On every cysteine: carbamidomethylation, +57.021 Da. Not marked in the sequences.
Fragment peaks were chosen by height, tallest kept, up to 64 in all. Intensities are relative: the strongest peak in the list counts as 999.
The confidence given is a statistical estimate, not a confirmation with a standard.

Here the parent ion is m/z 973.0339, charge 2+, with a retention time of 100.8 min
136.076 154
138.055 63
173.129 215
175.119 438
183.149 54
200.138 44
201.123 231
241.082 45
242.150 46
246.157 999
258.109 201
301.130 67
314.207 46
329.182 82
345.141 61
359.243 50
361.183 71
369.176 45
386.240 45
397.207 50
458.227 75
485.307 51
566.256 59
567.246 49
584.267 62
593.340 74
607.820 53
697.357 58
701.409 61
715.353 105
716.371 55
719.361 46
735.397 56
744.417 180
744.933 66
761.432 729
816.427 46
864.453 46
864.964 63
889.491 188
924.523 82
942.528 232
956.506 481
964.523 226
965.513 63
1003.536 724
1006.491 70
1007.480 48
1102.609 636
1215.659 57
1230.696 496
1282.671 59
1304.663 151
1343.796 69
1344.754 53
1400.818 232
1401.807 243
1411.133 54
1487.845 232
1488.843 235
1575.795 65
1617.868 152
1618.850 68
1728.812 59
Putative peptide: SLQESGLKVNQPASFAIR 0.99
Modifications: none | Error: +5.3 ppm | Bond coverage: 13 of 17 | From protein: Filamin-B (FLNB, O75369) | Species: Homo sapiens | Neutral mass: 1944.053 Da
Assigned peaks:
| m/z | ion |
|---|---|
| 173.129 | a2 |
| 175.119 | y1 |
| 201.123 | b2 |
| 242.150 | LQ internal |
| 258.109 | QE internal |
| 329.182 | b3 |
| 345.141 | QES internal |
| 359.243 | y3 |
| 386.240 | SGLK internal |
| 458.227 | b4 |
| 584.267 | b6-H2O |
| 593.340 | y5 |
| 697.357 | b7-H2O |
| 715.353 | b7 |
| 744.417 | y14++ |
| 761.432 | y7 |
| 864.453 | y16-NH3++ |
| 889.491 | y8 |
| 924.523 | b9-H2O |
| 942.528 | b9 |
| 964.523 | p-NH3++ |
| 1003.536 | y9 |
| 1102.609 | y10 |
| 1230.696 | y11 |
| 1343.796 | y12 |
| 1400.818 | y13 |
| 1487.845 | y14 |
| 1488.843 | y14 isotope |

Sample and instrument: Sampled organism(s): Homo sapiens. Sample conditions: material: colon mucosa biopsy (sigmoid); clinical group: ulcerative colitis (non-inflamed tissue); method: nanoLC C18, Q Exactive Plus, positive DDA, label-free. The experiment used HCD for fragmentation.